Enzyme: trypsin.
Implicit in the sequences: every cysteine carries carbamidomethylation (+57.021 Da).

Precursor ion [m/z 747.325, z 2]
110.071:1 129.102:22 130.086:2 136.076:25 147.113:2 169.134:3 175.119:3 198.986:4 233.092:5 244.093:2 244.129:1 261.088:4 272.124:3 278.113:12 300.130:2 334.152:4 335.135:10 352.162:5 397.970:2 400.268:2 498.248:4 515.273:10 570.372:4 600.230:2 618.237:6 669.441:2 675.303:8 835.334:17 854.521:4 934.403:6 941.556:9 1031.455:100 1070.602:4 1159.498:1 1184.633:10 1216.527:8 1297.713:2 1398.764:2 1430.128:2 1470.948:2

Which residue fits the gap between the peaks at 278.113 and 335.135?
That is a gap of 57.022, so it matches glycine (G) (residue mass 57.021).

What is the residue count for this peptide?
Residues: 12.

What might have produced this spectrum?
{"YNGQPVCCPGWR": "99%"}

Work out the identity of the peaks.
175.12 -> y1, 515.27 -> y4, 675.30 -> y5, 835.33 -> y6, 934.40 -> y7, 1031.46 -> y8, 1216.53 -> y10, 278.11 -> b2, 335.14 -> b3, 498.25 -> y4-NH3, 261.09 -> b2-NH3, 300.13 -> int(NGQ), 136.08 -> imm(Y)